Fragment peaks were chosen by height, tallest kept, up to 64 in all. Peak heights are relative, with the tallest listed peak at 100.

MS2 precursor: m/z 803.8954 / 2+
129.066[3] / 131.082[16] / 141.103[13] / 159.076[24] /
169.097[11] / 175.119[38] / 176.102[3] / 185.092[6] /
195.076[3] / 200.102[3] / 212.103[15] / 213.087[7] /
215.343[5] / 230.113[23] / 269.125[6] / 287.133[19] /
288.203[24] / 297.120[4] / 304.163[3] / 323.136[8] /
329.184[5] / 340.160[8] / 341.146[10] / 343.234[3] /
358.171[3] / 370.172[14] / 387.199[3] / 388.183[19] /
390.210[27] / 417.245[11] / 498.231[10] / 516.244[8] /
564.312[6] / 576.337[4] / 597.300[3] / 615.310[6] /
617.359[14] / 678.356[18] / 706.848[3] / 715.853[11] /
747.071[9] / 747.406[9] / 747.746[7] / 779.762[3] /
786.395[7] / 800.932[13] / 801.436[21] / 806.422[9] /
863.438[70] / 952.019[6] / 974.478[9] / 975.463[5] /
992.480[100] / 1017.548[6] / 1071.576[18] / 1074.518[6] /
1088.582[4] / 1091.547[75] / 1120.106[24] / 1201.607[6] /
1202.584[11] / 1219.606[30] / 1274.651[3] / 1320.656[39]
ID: SAQTQVEGQNFEIR, probability 99%
Mods: none
Elemental formula: C67H107N21O25
Cleavages seen: 12 of 13
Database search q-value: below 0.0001
From protein: Protein translocase subunit SecA (secA, Q0RR55)
Residues: 624-637
Fragment ions: 992.48 = y8; 1091.55 = y9; 863.44 = y7; 1320.66 = y11; 175.12 = y1; 1219.61 = y10; 159.08 = b2; 288.20 = y2; 230.11 = int QT; 287.13 = b3; 388.18 = b4; 678.36 = y5; 131.08 = a2; 212.10 = int QT-H2O; 370.17 = b4-H2O; 1202.58 = y10-NH3; 715.85 = y12-H2O^2+; 417.25 = y3; 498.23 = b5-H2O; 806.42 = y6; 340.16 = int QTQ-H2O; 516.24 = b5; 1201.61 = y10-H2O; 1074.52 = y9-NH3; 564.31 = y4; 615.31 = b6; 269.13 = b3-H2O; 329.18 = int TQV; 358.17 = int QTQ; 597.30 = b6-H2O; 200.10 = int AQ

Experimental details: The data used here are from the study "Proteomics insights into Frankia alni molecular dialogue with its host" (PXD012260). Organism: Frankia alni ACN14a. Conditions of this sample: strain: ACN14a. The protease used was trypsin. Instrument of acquisition: Q Exactive.